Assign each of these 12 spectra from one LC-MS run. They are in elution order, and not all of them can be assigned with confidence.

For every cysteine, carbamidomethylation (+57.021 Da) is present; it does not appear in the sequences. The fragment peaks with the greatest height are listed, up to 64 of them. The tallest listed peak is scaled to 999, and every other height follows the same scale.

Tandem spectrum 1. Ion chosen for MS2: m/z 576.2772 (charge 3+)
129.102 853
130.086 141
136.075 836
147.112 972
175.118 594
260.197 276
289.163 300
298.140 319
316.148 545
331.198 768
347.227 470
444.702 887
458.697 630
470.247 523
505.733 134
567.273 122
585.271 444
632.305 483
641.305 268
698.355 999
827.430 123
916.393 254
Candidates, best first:
  YDDTRQHLLDTGHR 0.90
Share of listed intensity explained: 39%
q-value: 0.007
Explained peaks: Y immonium = 136.08; y1+ = 175.12; b7++ = 458.70; y4+ = 470.25; y5+ = 585.27; y6+ = 698.36; b7+ = 916.39

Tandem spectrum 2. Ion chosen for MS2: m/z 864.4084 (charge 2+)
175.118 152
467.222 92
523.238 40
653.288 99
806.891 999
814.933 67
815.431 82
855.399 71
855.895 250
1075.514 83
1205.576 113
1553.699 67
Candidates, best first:
  DGGHRPNVIEGEYER 0.90
Share of listed intensity explained: 93%
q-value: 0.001
Explained peaks: y1+ = 175.12; y3+ = 467.22; b5+ = 523.24; y5+ = 653.29; y14++ = 806.89; p-H2O++ = 855.40; p-NH3++ = 855.90; b10+ = 1075.51; y10+ = 1205.58; b14+ = 1553.70

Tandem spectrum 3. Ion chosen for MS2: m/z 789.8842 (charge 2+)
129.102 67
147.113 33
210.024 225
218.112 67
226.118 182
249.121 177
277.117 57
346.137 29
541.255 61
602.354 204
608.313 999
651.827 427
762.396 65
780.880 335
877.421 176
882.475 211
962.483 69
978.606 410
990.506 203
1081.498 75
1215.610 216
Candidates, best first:
  EFSPQLDETQKEK 0.99
Share of listed intensity explained: 69%
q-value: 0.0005
Explained peaks: y1-H2O+ = 129.10; y1+ = 147.11; internal PQ = 226.12; a2+ = 249.12; b2+ = 277.12; b3-H2O+ = 346.14; y10++ = 608.31; y11++ = 651.83; y6+ = 762.40; p-H2O++ = 780.88; y7+ = 877.42; y8+ = 990.51; y10+ = 1215.61

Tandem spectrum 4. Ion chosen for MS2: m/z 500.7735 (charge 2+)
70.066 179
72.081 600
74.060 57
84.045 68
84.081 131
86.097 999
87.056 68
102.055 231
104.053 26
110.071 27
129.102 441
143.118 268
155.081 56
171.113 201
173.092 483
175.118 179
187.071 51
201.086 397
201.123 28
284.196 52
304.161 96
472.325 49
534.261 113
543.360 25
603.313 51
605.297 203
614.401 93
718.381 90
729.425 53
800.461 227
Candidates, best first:
  AEADAALIAR 0.99
Share of listed intensity explained: 52%
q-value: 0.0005
Explained peaks: E-H2O immonium = 84.05; L/I immonium = 86.10; E immonium = 102.06; a2+ = 173.09; y1+ = 175.12; internal AD = 187.07; b2+ = 201.09; y4+ = 472.33; y5+ = 543.36; y6+ = 614.40; y7+ = 729.43; y8+ = 800.46

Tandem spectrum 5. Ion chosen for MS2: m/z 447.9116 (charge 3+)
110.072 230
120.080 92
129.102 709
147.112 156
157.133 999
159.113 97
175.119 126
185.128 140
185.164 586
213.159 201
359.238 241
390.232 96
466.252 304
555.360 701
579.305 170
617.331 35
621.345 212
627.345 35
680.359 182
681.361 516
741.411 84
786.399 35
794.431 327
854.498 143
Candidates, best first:
  ALPEHGFTVTAAK 0.90
Share of listed intensity explained: 50%
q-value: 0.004
Explained peaks: H immonium = 110.07; F immonium = 120.08; y1-H2O+ = 129.10; y1+ = 147.11; a2+ = 157.13; b2+ = 185.13; y4+ = 390.23; y9++ = 466.25; y11++ = 579.31; y8+ = 794.43

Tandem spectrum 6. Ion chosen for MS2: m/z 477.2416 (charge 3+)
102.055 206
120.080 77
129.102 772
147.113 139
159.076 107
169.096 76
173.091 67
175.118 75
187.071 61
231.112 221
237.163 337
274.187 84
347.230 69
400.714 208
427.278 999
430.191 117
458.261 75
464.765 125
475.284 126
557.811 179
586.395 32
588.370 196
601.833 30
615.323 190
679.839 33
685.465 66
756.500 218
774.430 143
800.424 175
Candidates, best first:
  ADKDPEDALQSLK 0.99
Share of listed intensity explained: 39%
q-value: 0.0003
Explained peaks: E immonium = 102.06; y1-H2O+ = 129.10; y1+ = 147.11; a2+ = 159.08; b2+ = 187.07; y3+ = 347.23; b4+ = 430.19; y4-NH3+ = 458.26; y4+ = 475.28; y5+ = 588.37; y12++ = 679.84; y7+ = 774.43

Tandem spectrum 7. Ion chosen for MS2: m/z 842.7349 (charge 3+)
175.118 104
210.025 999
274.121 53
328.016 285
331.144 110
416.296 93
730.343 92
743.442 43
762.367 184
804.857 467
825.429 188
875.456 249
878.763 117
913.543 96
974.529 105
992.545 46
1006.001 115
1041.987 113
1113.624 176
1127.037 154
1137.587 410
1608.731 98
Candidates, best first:
  LCGLTM(+15.99)LLPHGYEGQGPEHSSAR 0.60
Explained peaks: y1+ = 175.12; b2+ = 274.12; b3+ = 331.14; y15++ = 804.86; y19++ = 1041.99; y21++ = 1127.04; y15+ = 1608.73

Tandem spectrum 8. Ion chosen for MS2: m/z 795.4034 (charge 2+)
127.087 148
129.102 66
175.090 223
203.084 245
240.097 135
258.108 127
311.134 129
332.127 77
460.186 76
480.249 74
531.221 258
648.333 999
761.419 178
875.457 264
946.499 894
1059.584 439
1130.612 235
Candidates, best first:
  AMEQAIANLPAGFEK 0.99
Share of listed intensity explained: 94%
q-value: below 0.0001
Explained peaks: y1-H2O+ = 129.10; a2+ = 175.09; b2+ = 203.08; internal EQ-H2O = 240.10; internal EQ = 258.11; b3+ = 332.13; b4+ = 460.19; y4+ = 480.25; b5+ = 531.22; y6+ = 648.33; y7+ = 761.42; y8+ = 875.46; y9+ = 946.50; y10+ = 1059.58; y11+ = 1130.61

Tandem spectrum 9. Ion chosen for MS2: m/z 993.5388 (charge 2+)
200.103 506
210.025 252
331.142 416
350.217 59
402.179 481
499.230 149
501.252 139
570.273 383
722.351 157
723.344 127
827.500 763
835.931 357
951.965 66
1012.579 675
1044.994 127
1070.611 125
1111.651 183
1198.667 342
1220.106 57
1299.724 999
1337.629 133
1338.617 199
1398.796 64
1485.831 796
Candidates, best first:
  AQMAVSVTSVNAPALQALSK 0.99
Share of listed intensity explained: 76%
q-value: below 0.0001
Explained peaks: b2+ = 200.10; b3+ = 331.14; b4+ = 402.18; b5+ = 501.25; b6-H2O+ = 570.27; y8+ = 827.50; y10+ = 1012.58; y11+ = 1111.65; y12+ = 1198.67; y13+ = 1299.72; y14+ = 1398.80; y15+ = 1485.83

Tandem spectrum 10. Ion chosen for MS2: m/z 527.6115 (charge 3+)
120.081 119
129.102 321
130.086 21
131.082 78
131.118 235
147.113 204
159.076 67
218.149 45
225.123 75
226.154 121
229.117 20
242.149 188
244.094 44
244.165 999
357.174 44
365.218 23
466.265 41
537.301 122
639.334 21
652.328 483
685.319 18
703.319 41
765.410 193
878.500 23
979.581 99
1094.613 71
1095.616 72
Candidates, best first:
  SAQSSIELLDATFAK 0.99
Share of listed intensity explained: 51%
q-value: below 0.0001
Explained peaks: F immonium = 120.08; y1-H2O+ = 129.10; y1-NH3+ = 130.09; a2+ = 131.08; y1+ = 147.11; b2+ = 159.08; y2+ = 218.15; y4-NH3++ = 225.12; internal LD = 229.12; y3+ = 365.22; y4+ = 466.27; y5+ = 537.30; y12-NH3++ = 639.33; y6+ = 652.33; b7-H2O+ = 685.32; b7+ = 703.32; y7+ = 765.41; y8+ = 878.50

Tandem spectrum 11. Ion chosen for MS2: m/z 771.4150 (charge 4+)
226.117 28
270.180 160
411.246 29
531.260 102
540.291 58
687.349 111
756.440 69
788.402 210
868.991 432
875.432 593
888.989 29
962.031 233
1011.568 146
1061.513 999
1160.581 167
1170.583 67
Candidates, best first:
  VGLVGLHIVHKTEGAPQWVWSTFEHVR 0.90
Share of listed intensity explained: 97%
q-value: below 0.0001
Explained peaks: internal PQ = 226.12; b3+ = 270.18; y3+ = 411.25; y8++ = 531.26; y4+ = 540.29; y5+ = 687.35; b15++ = 756.44; y6+ = 788.40; b17++ = 868.99; y7+ = 875.43; b18++ = 962.03; b19++ = 1011.57; y8+ = 1061.51; y9+ = 1160.58

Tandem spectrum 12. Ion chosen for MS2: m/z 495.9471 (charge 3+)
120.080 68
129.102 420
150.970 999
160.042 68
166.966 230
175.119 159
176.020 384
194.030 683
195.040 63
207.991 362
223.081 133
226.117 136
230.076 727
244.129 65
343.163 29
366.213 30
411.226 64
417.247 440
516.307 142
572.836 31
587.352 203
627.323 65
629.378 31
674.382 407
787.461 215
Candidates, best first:
  DNLIDKLSAVLER 0.99
Share of listed intensity explained: 38%
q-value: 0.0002
Explained peaks: y1+ = 175.12; b2+ = 230.08; b3+ = 343.16; y3+ = 417.25; y4+ = 516.31; y5+ = 587.35; y6+ = 674.38; y7+ = 787.46

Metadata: Species: Pseudomonas putida KT2440. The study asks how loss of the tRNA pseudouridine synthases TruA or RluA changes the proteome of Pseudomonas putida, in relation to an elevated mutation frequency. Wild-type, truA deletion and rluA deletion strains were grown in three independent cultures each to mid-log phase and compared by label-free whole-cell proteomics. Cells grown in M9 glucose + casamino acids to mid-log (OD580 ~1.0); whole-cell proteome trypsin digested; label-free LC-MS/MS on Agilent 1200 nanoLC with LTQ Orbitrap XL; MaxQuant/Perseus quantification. Experimental condition: strain: PaW85 (KT2440 isogenic); material: whole cells; genotype: wild type; medium: M9 glucose + casamino acids; time: mid-log phase. Proteolysis: trypsin. The instrument used was LTQ Orbitrap XL.